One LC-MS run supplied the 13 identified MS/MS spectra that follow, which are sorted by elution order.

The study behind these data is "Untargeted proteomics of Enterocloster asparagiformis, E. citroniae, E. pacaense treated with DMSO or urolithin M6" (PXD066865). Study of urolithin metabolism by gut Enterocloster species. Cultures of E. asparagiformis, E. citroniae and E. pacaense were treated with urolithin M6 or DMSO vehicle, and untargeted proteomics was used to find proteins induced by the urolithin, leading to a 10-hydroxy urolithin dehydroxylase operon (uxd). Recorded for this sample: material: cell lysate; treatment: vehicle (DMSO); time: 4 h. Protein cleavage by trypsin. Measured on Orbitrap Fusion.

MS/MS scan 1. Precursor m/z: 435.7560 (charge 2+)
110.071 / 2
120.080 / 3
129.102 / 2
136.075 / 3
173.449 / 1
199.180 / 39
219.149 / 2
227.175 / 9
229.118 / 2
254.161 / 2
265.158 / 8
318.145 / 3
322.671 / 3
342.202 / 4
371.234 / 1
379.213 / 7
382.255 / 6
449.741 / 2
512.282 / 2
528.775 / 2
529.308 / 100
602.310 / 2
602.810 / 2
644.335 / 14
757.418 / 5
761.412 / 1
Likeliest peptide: IIDPRKE
Confidence: strong, 95%
Alternative assignments: nothing close
PTMs: none
Mass error: +0.4 ppm
Annotation:
a2	199.180
b2	227.175
internal-ID	229.118
internal-PR	254.161
y4++	265.158
y5++	322.671
b3	342.202
y6++	379.213
internal-PRK	382.255
y4-NH3	512.282
y4	529.308
y5	644.335
y6	757.418

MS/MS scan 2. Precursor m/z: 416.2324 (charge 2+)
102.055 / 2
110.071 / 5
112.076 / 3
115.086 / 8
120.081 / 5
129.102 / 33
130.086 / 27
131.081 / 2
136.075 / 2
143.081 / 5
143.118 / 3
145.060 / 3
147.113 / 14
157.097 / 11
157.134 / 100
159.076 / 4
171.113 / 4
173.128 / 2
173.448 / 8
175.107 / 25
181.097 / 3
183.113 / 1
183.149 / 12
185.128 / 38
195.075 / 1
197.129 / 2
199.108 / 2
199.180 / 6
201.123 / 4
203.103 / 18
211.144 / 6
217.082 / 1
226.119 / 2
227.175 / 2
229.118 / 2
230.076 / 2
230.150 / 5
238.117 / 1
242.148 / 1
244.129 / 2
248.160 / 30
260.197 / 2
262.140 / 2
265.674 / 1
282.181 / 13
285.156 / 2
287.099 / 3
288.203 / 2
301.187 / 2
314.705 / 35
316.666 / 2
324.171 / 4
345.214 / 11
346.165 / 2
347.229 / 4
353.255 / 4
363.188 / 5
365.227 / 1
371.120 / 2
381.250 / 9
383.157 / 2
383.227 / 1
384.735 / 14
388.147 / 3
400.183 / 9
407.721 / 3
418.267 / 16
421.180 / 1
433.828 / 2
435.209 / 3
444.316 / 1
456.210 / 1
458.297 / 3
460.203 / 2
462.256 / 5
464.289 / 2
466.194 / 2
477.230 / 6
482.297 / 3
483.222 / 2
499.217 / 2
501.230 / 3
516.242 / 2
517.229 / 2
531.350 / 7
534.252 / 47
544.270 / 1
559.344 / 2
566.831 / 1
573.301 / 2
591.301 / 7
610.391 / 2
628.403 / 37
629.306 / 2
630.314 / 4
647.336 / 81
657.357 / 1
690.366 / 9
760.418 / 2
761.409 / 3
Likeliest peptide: ALLGNDTK
Confidence: very strong, 99%
Alternative assignments: nothing close
PTMs: none
Mass error: +0.6 ppm
Annotation:
y1-H2O	129.102
y1-NH3	130.086
internal-LG-CO	143.118
y1	147.113
a2	157.134
internal-LG	171.113
b2	185.128
internal-LL-CO	199.180
internal-DT	217.082
internal-LL	227.175
internal-ND	230.076
y2-H2O	230.150
y2	248.160
internal-LGN	285.156
internal-GND	287.099
y6++	324.171
y3-NH3	346.165
y3	363.188
internal-GNDT	388.147
internal-LGND	400.183
p-NH3++	407.721
y4-NH3	460.203
y4	477.230
y5-H2O	516.242
y5-NH3	517.229
y5	534.252
y6-NH3	630.314
y6	647.336
y7	760.418
Probable co-eluting peptide: TTPIAVTK [z=2] - b2 203.103, y3 347.229, y4 418.267, y5 531.350, y6 628.403

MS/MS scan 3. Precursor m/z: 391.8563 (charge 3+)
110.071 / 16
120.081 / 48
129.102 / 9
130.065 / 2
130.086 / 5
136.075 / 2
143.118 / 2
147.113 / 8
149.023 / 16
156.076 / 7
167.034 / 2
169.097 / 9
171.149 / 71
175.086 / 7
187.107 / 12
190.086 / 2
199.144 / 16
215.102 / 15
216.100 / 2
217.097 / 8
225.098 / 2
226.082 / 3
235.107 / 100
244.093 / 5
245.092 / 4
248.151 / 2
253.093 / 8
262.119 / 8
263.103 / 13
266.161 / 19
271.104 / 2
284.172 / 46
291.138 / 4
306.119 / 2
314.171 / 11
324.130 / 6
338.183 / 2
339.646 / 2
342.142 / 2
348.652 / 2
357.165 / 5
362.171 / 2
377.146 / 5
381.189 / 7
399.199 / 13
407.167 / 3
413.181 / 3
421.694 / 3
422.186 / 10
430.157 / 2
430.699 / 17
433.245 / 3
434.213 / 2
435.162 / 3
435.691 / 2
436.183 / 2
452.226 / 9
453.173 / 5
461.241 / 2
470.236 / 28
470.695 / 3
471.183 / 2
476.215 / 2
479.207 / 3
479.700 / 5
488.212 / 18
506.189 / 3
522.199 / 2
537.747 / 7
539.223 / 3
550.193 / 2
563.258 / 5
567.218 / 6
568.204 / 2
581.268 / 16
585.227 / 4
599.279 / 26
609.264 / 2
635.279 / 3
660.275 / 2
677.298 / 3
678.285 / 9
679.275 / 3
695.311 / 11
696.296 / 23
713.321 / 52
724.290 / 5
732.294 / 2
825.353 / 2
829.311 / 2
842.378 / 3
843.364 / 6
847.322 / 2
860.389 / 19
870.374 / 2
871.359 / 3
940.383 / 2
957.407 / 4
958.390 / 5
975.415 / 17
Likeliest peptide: VVDFNEADHK
Confidence: very strong, 99%
Alternative assignments: nothing close
PTMs: none
Mass error: +0.7 ppm
Annotation:
imm H	110.071
imm F	120.081
y1-H2O	129.102
y1-NH3	130.086
y1	147.113
a2	171.149
internal-VD-CO	187.107
b2	199.144
internal-VD	215.102
internal-NE-CO	216.100
internal-DH-CO	225.098
internal-NE-H2O	226.082
internal-DF-CO	235.107
internal-NE	244.093
internal-DH	253.093
internal-FN	262.119
internal-DF	263.103
y2-H2O	266.161
y2	284.172
y5-H2O++	291.138
b3	314.171
internal-ADH	324.130
y6-NH3++	348.652
y6++	357.165
internal-VDF	362.171
internal-DFN	377.146
y3-H2O	381.189
y3	399.199
y7-H2O++	421.694
y7-NH3++	422.186
internal-NEAD	430.157
y7++	430.699
a4	433.245
y4-H2O	452.226
internal-EADH	453.173
b4	461.241
y4	470.236
internal-VDFN	476.215
y8-H2O++	479.207
y8-NH3++	479.700
y8++	488.212
internal-DFNE	506.189
y9++	537.747
y5-H2O	581.268
y5	599.279
y6-H2O	695.311
y6-NH3	696.296
y6	713.321
y7-H2O	842.378
y7-NH3	843.364
y7	860.389
y8-H2O	957.407
y8-NH3	958.390
y8	975.415

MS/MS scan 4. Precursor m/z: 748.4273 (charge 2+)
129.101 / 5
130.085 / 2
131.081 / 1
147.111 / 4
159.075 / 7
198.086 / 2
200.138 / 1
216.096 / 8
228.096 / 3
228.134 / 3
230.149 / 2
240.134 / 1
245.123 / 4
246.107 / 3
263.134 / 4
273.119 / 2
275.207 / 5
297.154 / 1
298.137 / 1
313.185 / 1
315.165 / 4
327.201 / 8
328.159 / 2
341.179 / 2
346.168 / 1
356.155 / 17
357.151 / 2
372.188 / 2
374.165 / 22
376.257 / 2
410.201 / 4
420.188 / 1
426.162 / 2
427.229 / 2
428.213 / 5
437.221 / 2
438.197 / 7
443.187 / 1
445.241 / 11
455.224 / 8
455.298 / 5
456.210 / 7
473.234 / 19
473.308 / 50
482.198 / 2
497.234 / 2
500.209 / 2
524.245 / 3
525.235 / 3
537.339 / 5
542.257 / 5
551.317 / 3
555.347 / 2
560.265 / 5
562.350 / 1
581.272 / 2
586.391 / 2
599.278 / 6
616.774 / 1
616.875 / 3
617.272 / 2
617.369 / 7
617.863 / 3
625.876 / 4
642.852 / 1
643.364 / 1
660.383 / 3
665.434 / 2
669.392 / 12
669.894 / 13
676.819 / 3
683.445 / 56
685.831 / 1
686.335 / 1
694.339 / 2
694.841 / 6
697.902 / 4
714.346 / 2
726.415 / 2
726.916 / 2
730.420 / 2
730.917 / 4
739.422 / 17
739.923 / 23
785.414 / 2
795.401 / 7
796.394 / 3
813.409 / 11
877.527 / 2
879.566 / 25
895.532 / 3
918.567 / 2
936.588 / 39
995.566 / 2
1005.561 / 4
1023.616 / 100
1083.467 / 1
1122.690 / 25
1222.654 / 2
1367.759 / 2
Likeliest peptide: TGSQVSGPVPLPTKK
Confidence: very strong, 99%
Alternative assignments: nothing close
PTMs: none
Mass error: -0.4 ppm
Annotation:
y1-H2O	129.101
y1-NH3	130.085
a2	131.081
y1	147.111
b2	159.075
internal-SQ-H2O	198.086
internal-QV-CO	200.138
internal-SQ	216.096
b3-H2O	228.096
internal-QV	228.134
internal-TK	230.149
b3	246.107
internal-GSQ	273.119
y2	275.207
internal-SQV-H2O	297.154
internal-SQV	315.165
internal-PTK	327.201
internal-VSGP	341.179
a4	346.168
b4-H2O	356.155
internal-GSQV	372.188
b4	374.165
y3	376.257
a5	445.241
b5-H2O	455.224
y4-H2O	455.298
b5-NH3	456.210
b5	473.234
y4	473.308
internal-PLPTK	537.339
b6-H2O	542.257
b6	560.265
y5	586.391
b7-H2O	599.278
y12-H2O++	616.875
y12-NH3++	617.369
y12++	625.876
y13-H2O++	660.383
y6-H2O	665.434
y13++	669.392
y13++ isotope	669.894
y6	683.445
y14++	697.902
b8	714.346
p-H2O++	739.422
p-H2O++ isotope	739.923
a9	785.414
b9-H2O	795.401
b9	813.409
y8	879.566
y9-H2O	918.567
y9	936.588
y10	1023.616
y11	1122.690

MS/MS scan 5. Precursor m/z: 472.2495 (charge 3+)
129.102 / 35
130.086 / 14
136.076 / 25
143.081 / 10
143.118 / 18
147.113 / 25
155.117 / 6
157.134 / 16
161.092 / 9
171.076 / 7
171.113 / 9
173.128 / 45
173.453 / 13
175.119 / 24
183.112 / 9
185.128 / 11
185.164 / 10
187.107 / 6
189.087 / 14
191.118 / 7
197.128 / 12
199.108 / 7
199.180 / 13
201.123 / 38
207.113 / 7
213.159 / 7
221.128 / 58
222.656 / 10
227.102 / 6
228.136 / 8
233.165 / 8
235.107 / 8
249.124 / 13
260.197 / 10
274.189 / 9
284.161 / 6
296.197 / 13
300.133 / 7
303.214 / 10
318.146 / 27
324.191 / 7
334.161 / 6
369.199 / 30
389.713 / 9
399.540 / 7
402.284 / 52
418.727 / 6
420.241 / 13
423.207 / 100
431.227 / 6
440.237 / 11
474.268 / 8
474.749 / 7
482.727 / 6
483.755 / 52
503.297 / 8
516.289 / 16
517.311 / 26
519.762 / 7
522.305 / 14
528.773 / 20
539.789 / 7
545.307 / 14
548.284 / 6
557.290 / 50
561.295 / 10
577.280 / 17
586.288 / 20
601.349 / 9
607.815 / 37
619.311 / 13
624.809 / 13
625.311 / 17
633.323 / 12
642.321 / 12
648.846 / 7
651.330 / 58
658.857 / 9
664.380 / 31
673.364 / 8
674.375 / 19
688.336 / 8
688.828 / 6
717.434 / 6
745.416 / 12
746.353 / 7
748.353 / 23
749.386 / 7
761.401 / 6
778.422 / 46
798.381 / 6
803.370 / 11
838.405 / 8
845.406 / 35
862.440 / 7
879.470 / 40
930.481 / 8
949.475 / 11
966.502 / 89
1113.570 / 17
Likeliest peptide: ISTFSTNFDVRK
Confidence: very strong, 99%
Alternative assignments: nothing close
PTMs: none
Mass error: +1.0 ppm
Annotation:
y1-H2O	129.102
y1-NH3	130.086
y1	147.113
internal-ST-CO	161.092
internal-ST-H2O	171.076
a2	173.128
b2-H2O	183.112
internal-ST	189.087
b2	201.123
internal-FS-CO	207.113
internal-TF-CO	221.128
internal-FS	235.107
internal-TF	249.124
b3-H2O	284.161
y2	303.214
y6++	389.713
y3	402.284
b4-H2O	431.227
y7++	440.237
y8-H2O++	474.749
y8++	483.755
y4	517.311
y9-H2O++	548.284
y9++	557.290
y10++	607.815
b6-H2O	619.311
y11-H2O++	642.321
y11++	651.330
y5	664.380
y6-NH3	761.401
y6	778.422
y7-NH3	862.440
y7	879.470
y8-NH3	949.475
y8	966.502
y9	1113.570

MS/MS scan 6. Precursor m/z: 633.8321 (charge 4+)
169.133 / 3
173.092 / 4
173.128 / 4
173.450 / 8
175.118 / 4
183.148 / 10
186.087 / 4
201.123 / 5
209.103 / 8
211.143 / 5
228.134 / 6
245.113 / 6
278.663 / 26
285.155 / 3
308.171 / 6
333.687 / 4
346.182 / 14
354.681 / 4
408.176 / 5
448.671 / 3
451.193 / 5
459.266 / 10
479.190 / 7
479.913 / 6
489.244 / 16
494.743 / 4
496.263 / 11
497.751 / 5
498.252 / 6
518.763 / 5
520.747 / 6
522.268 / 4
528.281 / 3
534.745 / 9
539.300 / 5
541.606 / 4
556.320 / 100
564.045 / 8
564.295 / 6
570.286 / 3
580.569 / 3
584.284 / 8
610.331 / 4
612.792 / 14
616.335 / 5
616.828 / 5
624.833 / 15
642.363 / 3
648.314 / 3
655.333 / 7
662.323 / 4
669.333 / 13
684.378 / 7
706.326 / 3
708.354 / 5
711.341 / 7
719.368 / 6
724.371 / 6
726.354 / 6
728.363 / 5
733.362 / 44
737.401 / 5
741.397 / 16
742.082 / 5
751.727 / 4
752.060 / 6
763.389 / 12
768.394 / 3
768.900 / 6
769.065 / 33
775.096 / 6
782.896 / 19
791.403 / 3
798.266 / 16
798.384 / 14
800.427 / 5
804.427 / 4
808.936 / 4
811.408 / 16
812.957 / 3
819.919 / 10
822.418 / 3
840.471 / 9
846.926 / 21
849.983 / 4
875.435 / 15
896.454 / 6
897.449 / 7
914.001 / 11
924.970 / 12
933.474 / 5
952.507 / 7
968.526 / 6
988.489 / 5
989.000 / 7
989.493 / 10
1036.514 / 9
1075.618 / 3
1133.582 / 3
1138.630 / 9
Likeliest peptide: GGIPEDHPLNAGHVGIQVGQPIGNR
Confidence: very strong, 99%
Alternative assignments: nothing close
PTMs: none
Mass error: -0.0 ppm
Annotation:
y1	175.118
internal-IP-CO	183.148
internal-NA	186.087
internal-IP	211.143
b3	228.134
y5++	278.663
internal-QVG	285.155
y3	346.182
y4	459.266
internal-PEDH	479.190
b16+++	522.268
y5	556.320
b13++	648.314
y6	684.378
y7-NH3	724.371
b15++	726.354
y7	741.397
y22+++	769.065
b16++	782.896
y16-NH3++	800.427
y16++	808.936
y8	840.471
b17++	846.926
b18++	896.454
y18++	914.001
b19++	924.970
y9	968.526
b20++	989.000
b20++ isotope	989.493
y11	1138.630

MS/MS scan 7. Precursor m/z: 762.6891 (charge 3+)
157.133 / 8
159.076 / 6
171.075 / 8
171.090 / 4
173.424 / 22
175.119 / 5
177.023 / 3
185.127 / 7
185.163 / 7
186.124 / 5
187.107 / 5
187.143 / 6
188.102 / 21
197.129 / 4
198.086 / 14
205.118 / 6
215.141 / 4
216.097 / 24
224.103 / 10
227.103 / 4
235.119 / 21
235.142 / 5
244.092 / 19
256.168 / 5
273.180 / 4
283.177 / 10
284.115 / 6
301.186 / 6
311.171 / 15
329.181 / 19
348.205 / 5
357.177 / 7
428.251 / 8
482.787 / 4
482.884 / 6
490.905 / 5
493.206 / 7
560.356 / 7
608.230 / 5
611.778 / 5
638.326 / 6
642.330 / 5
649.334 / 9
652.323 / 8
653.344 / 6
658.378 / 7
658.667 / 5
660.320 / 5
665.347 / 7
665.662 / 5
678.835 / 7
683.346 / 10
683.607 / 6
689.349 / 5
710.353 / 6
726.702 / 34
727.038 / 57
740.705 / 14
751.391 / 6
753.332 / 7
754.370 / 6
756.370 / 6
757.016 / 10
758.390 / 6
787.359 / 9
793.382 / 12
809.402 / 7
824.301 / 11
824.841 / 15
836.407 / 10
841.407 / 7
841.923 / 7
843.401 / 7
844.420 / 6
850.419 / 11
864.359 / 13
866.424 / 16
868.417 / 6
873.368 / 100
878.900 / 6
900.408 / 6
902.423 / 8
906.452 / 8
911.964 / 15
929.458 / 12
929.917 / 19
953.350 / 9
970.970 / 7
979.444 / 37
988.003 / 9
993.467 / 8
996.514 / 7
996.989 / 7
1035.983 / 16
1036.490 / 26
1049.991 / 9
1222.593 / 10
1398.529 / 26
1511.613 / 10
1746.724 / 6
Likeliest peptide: NTIVIPHLGASTEESEDNC[+58.0055]AK
Confidence: strong, 90%
Alternative assignments: nothing close
Annotation:
a2	188.102
b2-H2O	198.086
b2	216.097
a3	301.186
b3-H2O	311.171
b3	329.181
internal-IPH	348.205
b4	428.251
y4	493.206
y5	608.230
p-NH3+++	757.016
y7	824.301
y15++	824.841
y16-H2O++	864.359
y16++	873.368
y17++	929.917
y8	953.350
y18++	979.444
y19++	1035.983
y19++ isotope	1036.490
y13	1398.529
y14	1511.613

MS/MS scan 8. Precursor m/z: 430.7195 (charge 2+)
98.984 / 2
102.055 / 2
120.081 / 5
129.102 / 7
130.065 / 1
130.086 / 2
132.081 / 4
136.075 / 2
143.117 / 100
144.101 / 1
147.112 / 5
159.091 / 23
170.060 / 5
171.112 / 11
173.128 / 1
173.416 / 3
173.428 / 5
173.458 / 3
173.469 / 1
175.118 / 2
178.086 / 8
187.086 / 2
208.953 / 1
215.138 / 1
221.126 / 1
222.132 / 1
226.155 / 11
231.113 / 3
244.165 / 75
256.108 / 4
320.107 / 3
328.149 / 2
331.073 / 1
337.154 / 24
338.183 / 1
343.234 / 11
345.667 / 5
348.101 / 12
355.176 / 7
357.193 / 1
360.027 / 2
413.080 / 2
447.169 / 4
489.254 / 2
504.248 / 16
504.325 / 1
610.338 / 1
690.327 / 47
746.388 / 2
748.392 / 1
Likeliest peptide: GIWC[+58.0055]VPK
Confidence: strong, 90%
Alternative assignments: nothing close
Annotation:
y1-H2O	129.102
y1-NH3	130.086
a2	143.117
y1	147.112
imm W	159.091
b2	171.112
y2-H2O	226.155
y2	244.165
internal-WC[+58.0055]-CO	320.107
y5-NH3++	337.154
y3	343.234
y5++	345.667
internal-WC[+58.0055]	348.101
b3	357.193
internal-WC[+58.0055]V	447.169
y4	504.248
y5	690.327

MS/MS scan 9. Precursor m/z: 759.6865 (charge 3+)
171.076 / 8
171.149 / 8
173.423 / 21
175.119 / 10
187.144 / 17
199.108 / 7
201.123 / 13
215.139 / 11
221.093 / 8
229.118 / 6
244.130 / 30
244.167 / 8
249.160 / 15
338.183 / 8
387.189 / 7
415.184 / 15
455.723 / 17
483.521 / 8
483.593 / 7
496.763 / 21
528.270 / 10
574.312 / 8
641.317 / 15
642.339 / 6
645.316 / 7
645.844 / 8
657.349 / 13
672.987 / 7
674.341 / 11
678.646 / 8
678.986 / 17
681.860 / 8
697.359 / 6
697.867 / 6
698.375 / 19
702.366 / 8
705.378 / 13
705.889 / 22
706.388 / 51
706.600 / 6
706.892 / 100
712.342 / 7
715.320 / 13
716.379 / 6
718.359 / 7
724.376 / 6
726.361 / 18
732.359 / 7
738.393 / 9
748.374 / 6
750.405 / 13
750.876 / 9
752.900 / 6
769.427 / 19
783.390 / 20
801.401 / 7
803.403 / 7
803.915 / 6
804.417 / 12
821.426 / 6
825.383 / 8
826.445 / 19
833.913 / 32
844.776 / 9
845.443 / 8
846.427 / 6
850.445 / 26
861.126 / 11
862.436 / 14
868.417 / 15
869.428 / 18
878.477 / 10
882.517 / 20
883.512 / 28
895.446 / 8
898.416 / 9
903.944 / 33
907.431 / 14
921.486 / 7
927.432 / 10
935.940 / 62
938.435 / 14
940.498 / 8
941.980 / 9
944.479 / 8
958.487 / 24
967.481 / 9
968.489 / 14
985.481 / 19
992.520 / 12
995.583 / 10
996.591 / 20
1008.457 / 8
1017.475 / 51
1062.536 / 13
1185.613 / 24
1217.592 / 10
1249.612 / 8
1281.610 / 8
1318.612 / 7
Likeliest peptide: SGVYGM[+15.9949]TNGISSDFRDIENAK
Confidence: very strong, 99%
Alternative assignments: nothing close
PTMs: oxidation on M6
Mass error: -0.1 ppm
Annotation:
y2-NH3	201.123
b3	244.130
y8++	496.763
y5	574.312
y11++	641.317
y18+++	678.646
y18+++ isotope	678.986
y13++	726.361
y14++	783.390
y15-NH3++	825.383
y15++	833.913
y7	845.443
y16-H2O++	898.416
y17-CH4SO++	903.944
y16++	907.431
y17-NH3++	927.432
y17++	935.940
y8	992.520
y18-H2O++	1008.457
y18++	1017.475
y11	1281.610

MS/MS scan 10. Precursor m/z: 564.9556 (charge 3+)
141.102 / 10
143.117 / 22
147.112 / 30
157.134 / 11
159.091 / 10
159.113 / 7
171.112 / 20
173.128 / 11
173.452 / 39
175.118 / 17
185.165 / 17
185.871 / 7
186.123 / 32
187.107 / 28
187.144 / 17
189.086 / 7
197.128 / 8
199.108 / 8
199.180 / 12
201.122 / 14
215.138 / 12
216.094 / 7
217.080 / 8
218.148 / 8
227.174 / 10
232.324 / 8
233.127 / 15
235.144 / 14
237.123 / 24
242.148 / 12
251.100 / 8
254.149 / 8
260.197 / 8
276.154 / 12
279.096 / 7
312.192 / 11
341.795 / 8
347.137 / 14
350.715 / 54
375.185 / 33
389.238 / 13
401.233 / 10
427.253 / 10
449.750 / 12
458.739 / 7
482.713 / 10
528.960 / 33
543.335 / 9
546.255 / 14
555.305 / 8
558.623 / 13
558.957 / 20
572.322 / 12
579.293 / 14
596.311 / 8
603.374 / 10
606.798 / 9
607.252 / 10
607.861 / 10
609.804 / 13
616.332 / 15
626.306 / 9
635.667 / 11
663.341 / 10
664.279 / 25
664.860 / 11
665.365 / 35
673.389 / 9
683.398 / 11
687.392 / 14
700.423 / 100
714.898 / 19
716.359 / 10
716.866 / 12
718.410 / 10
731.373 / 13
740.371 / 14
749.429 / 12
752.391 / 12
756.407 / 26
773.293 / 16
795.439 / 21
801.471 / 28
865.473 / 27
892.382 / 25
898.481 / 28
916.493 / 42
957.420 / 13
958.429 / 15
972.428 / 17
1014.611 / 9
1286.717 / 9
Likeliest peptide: GKC[+58.0055]PYGLDTPTLLEK
Confidence: strong, 90%
Alternative assignments: nothing close
Annotation:
y1	147.112
b2	186.123
y2	276.154
internal-PTL	312.192
b3	347.137
y6++	350.715
y3	389.238
y7++	401.233
y8-H2O++	449.750
internal-PYGLD	546.255
y5	603.374
b5	607.252
y11-H2O++	616.332
b6	664.279
y12-H2O++	664.860
y6-NH3	683.398
y6	700.423
y7	801.471
b8	892.382
y8-H2O	898.481
y8	916.493

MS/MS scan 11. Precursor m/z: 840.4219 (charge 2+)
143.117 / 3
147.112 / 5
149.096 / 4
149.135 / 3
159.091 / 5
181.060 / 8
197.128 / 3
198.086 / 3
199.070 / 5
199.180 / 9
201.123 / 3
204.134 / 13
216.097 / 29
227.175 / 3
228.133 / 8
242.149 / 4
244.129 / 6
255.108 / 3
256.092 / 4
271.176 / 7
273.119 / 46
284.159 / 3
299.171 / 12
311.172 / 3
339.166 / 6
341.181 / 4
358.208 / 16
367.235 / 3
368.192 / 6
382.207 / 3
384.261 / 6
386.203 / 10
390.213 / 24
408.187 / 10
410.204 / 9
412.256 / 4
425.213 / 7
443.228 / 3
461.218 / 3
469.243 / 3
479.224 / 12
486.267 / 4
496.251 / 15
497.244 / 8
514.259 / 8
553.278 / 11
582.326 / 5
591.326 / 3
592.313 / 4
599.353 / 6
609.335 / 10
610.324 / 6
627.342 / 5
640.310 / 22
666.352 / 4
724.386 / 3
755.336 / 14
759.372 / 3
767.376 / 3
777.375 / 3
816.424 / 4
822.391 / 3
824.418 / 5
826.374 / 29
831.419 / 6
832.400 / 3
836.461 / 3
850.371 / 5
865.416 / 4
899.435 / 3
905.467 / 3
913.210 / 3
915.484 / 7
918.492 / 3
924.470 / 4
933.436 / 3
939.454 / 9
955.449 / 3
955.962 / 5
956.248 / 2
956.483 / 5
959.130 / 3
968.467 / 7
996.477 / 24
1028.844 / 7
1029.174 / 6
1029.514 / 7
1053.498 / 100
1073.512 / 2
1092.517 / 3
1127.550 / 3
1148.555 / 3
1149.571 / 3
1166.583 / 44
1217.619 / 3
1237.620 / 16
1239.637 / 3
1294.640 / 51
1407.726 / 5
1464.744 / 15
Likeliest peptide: SQGLGALGGIADSYWGK
Confidence: very strong, 99%
Alternative assignments: nothing close
PTMs: none
Mass error: -1.3 ppm
Annotation:
y1	147.112
imm W	159.091
b2-H2O	198.086
b2-NH3	199.070
y2	204.134
b2	216.097
internal-GLG	228.133
internal-LGA	242.149
b3-H2O	255.108
b3-NH3	256.092
b3	273.119
internal-QGL	299.171
a4	358.208
b4-H2O	368.192
b4	386.203
y3	390.213
b5-H2O	425.213
b5	443.228
a6	486.267
b6-H2O	496.251
b6	514.259
y4	553.278
a7	599.353
b7-H2O	609.335
b7-NH3	610.324
b7	627.342
y5	640.310
b8-H2O	666.352
y6	755.336
y7	826.374
p-H2O++	831.419
b10-H2O	836.461
y8	939.454
y9	996.477
y10	1053.498
y11	1166.583
y12	1237.620
y13	1294.640
y14	1407.726
y15	1464.744

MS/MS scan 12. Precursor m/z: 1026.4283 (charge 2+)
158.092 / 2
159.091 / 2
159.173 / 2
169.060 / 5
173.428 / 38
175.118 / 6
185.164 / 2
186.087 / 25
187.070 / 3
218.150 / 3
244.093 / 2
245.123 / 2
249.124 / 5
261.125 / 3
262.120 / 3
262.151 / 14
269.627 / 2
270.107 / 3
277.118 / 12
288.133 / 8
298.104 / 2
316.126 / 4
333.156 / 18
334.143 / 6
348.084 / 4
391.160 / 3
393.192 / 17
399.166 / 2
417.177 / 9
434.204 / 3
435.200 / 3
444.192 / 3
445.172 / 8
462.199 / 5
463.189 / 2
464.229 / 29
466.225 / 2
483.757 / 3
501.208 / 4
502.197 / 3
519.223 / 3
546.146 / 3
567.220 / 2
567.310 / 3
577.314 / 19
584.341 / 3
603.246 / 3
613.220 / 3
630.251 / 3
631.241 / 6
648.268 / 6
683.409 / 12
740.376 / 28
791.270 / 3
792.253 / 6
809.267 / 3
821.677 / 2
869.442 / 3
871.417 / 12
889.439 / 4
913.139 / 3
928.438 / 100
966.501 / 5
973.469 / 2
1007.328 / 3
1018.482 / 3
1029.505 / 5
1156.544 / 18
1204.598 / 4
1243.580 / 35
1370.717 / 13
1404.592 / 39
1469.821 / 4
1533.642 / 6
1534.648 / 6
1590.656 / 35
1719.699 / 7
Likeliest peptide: ANFEGEC[+58.0055]SEVGMYLAMSR
Confidence: strong, 90%
Alternative assignments: nothing close
Annotation:
a2	158.092
b2-NH3	169.060
y1	175.118
b2	186.087
internal-EG	187.070
y2-NH3	245.123
internal-FE-CO	249.124
internal-NF	262.120
y2	262.151
internal-FE	277.118
b3-NH3	316.126
b3	333.156
internal-GEC[+58.0055]	348.084
internal-NFE	391.160
y3	393.192
internal-EVGM	417.177
a4	434.204
b4-H2O	444.192
b4-NH3	445.172
b4	462.199
y4	464.229
b5-H2O	501.208
b5-NH3	502.197
b5	519.223
y5	577.314
b6-H2O	630.251
b6-NH3	631.241
b6	648.268
y6	740.376
b7-H2O	791.270
b7-NH3	792.253
b7	809.267
y7	871.417
y8	928.438
b9-H2O	1007.328
y10	1156.544
y11	1243.580
y12	1404.592
y13	1533.642
y13 isotope	1534.648
y14	1590.656
y15	1719.699

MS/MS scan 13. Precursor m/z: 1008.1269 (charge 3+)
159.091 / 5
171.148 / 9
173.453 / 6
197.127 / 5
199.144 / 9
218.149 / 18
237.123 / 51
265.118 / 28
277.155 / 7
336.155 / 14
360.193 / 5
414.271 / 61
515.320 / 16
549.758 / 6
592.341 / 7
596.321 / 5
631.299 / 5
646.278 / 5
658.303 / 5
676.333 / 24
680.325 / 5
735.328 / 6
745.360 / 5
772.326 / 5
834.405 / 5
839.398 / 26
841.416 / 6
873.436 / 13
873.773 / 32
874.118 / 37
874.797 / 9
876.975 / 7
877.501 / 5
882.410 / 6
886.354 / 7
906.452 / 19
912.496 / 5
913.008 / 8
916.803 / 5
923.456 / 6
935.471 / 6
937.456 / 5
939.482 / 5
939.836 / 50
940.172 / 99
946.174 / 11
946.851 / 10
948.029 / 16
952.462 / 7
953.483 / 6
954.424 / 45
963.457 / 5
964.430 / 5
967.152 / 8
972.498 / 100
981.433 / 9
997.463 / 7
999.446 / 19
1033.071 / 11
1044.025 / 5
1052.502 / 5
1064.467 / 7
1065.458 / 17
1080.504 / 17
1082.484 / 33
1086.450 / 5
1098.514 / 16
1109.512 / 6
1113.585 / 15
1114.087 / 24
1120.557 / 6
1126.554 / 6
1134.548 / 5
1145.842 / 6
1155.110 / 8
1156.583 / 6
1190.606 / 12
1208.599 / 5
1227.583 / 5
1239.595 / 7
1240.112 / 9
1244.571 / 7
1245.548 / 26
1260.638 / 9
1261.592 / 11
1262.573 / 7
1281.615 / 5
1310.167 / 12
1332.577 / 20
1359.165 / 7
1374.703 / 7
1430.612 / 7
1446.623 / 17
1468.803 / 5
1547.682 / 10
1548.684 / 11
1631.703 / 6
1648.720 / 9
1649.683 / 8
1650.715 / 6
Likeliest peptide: TYASEGYNLVYLTTNSYQDYC[+58.0055]TPVAK
Confidence: strong, 90%
Alternative assignments: nothing close
Annotation:
y2	218.149
a2	237.123
b2	265.118
b3	336.155
y4	414.271
y5	515.320
y6	676.333
y7	839.398
b8	886.354
y8	954.424
b9-H2O	981.433
b9	999.446
y9-H2O	1064.467
y9-NH3	1065.458
b10-H2O	1080.504
y9	1082.484
b10	1098.514
y10	1245.548
y11	1332.577
y12	1446.623
y13	1547.682
y13 isotope	1548.684
y14-NH3	1631.703
y14	1648.720